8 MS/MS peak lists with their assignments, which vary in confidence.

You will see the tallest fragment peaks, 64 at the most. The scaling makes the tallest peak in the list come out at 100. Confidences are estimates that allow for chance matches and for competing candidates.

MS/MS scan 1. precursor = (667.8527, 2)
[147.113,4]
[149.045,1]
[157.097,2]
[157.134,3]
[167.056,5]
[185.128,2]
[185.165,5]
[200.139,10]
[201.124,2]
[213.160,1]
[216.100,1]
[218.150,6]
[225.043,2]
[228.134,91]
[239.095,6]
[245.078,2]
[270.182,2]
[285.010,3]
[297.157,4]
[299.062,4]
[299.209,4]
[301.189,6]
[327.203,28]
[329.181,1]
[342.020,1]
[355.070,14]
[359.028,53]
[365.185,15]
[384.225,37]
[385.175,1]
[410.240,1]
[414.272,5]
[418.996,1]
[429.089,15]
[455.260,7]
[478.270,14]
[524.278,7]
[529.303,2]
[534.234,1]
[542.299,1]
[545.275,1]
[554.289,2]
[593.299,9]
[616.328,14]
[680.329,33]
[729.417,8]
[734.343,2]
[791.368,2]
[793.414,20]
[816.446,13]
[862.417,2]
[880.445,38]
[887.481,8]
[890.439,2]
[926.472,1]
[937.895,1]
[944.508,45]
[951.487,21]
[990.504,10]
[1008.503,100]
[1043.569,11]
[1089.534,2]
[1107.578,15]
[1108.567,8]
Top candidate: (carb)-AIVGASLSDIM(ox)AK
Chance of being right: 90%
Calculated monoisotopic mass: 1333.6912 Da | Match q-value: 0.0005 | Residues whose order the peaks leave open: A1-I2
Matched peaks: y1 147.113; VG internal 157.097; IV-CO internal 185.165; a2 200.139; y2-NH3 201.124; IV internal 213.160; GAS internal 216.100; y2 218.150; b2 228.134; IVG internal 270.182; a3 299.209; y3-CH4SO 301.189; b3 327.203; GASL internal 329.181; y3 365.185; b4 384.225; y4-CH4SO 414.272; b5 455.260; y4 478.270; b6-H2O 524.278; b6 542.299; y11²⁺ 554.289; y5 593.299; y6-CH4SO 616.328; y6 680.329; y7-CH4SO 729.417; y7 793.414; y8-CH4SO 816.446; y8 880.445; y9-CH4SO 887.481; y10-CH4SO 944.508; y9 951.487; y10 1008.503; y11-CH4SO 1043.569; y11 1107.578

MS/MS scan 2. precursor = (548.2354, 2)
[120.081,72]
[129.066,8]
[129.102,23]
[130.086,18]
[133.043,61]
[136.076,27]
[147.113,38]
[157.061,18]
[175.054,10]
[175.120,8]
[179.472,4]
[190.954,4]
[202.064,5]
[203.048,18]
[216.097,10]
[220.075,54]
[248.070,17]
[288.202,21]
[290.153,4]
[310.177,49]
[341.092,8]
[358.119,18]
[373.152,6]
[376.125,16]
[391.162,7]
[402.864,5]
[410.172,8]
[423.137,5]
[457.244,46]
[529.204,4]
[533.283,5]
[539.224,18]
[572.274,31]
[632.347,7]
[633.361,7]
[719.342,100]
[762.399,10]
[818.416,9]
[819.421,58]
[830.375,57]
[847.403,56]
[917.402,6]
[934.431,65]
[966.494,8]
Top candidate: C(cam)SQFDFYK at M+1
Chance of being right: 99%
Calculated monoisotopic mass: 1093.4539 Da | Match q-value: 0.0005 | Source protein: Glutathione S-transferase 1-like (LOC113499293, A0A7E5W5L7) | Protein positions: 191-198 | Residues whose order the peaks leave open: none
Matched peaks: immonium F 120.081; y1-H2O 129.102; y1-NH3 130.086; a1 133.043; immonium Y 136.076; y1 147.113; SQ internal 216.097; a2 220.075; b2 248.070; y2 310.177; b3-H2O 358.119; b3 376.125; QFD internal 391.162; FDF internal 410.172; y3 457.244; precursor-NH3²⁺ 539.224; y4 572.274; y5 719.342; y6-NH3 830.375; y6 847.403; y7-NH3 917.402; y7 934.431

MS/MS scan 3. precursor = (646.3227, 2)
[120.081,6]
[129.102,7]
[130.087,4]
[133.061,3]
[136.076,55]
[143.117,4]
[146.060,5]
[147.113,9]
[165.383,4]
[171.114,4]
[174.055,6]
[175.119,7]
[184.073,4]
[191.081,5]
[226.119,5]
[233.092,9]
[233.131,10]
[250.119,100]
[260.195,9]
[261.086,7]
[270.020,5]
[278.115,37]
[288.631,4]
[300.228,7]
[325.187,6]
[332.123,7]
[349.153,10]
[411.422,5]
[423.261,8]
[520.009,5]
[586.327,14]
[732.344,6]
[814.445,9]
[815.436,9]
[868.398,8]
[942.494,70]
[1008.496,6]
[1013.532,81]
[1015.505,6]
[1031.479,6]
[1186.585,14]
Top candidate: NYAGAVEYYLK at M+1
Chance of being right: 99%
Calculated monoisotopic mass: 1289.6292 Da | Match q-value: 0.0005 | Residues whose order the peaks leave open: N1-Y2, G4-A5, V6-E7
Matched peaks: y1-H2O 129.102; y1-NH3 130.087; immonium Y 136.076; AV-CO internal 143.117; y1 147.113; AV internal 171.114; a2 250.119; y2 260.195; b2-NH3 261.086; b2 278.115; b3-NH3 332.123; b3 349.153; y3 423.261; y4 586.327; y6 814.445; b8 868.398; y8 942.494; y9 1013.532

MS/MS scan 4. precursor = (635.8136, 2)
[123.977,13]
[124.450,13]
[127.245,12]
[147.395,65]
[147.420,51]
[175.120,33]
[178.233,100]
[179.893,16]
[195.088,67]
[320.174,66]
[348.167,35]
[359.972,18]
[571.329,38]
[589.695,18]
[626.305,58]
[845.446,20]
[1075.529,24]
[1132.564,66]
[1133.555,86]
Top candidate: HGTEVENLTNR at M+1
Chance of being right: 90%
Calculated monoisotopic mass: 1268.6109 Da | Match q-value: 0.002 | Source protein: Centromere-associated protein E-like isoform X1 (LOC113507252, A0A7E5X0I2) | Protein positions: 2104-2114 | Residues whose order the peaks leave open: T3-E4, V5-N10
Matched peaks: y1 175.120; b2 195.088; precursor-H2O²⁺ 626.305; y7 845.446; y9 1075.529; y10 1132.564

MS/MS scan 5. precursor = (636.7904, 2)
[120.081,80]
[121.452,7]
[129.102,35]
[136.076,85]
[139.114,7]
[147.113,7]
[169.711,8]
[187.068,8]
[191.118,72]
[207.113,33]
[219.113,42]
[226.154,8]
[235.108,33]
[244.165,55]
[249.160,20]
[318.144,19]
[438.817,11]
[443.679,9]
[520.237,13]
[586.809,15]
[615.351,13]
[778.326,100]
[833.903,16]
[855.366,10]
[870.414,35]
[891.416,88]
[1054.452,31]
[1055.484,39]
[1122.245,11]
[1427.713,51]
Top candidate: AFYLEESNN(deam)GK
Chance of being right: 75%
Alternatives: AFYLEESN(deam)NGK [20%]
Same sequence; the site is what is uncertain.
Source protein: Uncharacterized protein LOC113505498 (LOC113505498, A0A7E5WU17) | Protein positions: 319-329
Matched peaks (first sequence): immonium F 120.081; y1-H2O 129.102; immonium Y 136.076; y1 147.113; a2 191.118; b2 219.113; y5 520.237; y7 778.326; y8 891.416

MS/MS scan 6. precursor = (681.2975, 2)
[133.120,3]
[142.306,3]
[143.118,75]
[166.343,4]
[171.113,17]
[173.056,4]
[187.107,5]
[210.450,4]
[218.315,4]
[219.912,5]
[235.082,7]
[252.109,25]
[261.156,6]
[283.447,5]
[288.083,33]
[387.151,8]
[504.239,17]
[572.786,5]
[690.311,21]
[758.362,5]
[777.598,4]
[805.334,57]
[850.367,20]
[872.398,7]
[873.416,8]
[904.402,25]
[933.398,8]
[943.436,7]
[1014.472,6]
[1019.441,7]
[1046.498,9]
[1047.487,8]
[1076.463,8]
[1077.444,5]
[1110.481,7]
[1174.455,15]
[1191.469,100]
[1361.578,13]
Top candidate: AVN(deam)GDVDADNENK
Chance of being right: 90%
Calculated monoisotopic mass: 1360.5743 Da | Source protein: SH3 domain-binding glutamic acid-rich protein homolog (LOC113495051, A0A7E5VMD0) | Protein positions: 120-132 | Residues whose order the peaks leave open: A1-V2, A8-D9, N10-E11, N12-K13
Matched peaks: a2 143.118; b2 171.113; N(deam)G internal 173.056; y2 261.156; N(deam)GD internal 288.083; VN(deam)GD internal 387.151; y4 504.239; y6 690.311; y7 805.334; y8 904.402; y9 1019.441; y10 1076.463; y11-NH3 1174.455; y11 1191.469; precursor 1361.578

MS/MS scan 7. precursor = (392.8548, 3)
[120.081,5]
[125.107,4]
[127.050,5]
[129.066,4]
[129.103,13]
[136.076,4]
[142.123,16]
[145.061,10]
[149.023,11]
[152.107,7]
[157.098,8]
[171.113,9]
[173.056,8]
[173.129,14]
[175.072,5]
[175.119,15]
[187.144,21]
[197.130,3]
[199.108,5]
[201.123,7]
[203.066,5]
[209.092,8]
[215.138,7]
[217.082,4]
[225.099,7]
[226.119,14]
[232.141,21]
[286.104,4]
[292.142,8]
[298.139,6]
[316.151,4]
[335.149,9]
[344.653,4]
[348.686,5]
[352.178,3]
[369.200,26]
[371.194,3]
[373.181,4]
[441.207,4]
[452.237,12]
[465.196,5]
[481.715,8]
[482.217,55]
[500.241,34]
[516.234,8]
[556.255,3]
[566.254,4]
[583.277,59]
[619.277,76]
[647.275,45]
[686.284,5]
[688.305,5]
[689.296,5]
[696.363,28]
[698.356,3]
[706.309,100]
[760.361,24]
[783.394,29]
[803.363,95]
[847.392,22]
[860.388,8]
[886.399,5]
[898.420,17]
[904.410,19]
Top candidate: LTN(deam)SLM(ox)MHGR
Chance of being right: 60%
Alternatives: LTN(deam)SLMM(ox)HGR [40%]
Same sequence; the site is what is uncertain.
Matched peaks (first sequence): y1 175.119; a2 187.144; b2-H2O 197.130; b2 215.138; y2 232.141; N(deam)SL-H2O internal 298.139; N(deam)SL internal 316.151; y3 369.200; y8²⁺ 481.715; y4 500.241; y5-CH4SO 583.277; y5 647.275; y6-CH4SO 696.363; y6 760.361; y7-CH4SO 783.394; y7 847.392; y8-CH4SO 898.420

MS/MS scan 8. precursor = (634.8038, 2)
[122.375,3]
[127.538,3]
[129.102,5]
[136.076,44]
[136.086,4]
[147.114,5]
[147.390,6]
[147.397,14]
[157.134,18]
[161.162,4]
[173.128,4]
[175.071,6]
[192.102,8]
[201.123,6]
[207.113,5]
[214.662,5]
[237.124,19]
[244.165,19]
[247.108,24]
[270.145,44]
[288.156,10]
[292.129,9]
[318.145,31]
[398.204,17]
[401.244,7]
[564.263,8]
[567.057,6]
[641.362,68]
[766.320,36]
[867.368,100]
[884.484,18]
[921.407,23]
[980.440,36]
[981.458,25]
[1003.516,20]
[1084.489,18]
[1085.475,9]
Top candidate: SSLLTSDNSSEK at M+1
Chance of being right: 99%
Calculated monoisotopic mass: 1266.5939 Da | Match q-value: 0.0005 | Source protein: Nucleolar protein dao-5-like (LOC113504951, A0A7E5WR87) | Protein positions: 703-714 | Residues whose order the peaks leave open: S6-D7, N8-E11
Matched peaks: y1-H2O 129.102; y1 147.114; b2 175.071; b3-H2O 270.145; b3 288.156; b4 401.244; y5 564.263; y7 766.320; y8 867.368; y9 980.440

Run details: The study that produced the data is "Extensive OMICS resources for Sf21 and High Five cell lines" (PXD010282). The study's record names Spodoptera frugiperda and Trichoplusia ni. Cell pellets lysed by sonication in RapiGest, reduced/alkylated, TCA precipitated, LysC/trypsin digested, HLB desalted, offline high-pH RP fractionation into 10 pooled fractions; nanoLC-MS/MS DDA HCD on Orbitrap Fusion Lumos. Proteins were subjected to digestion with trypsin. The software merged each recognised isotope cluster into one peak at charge 1.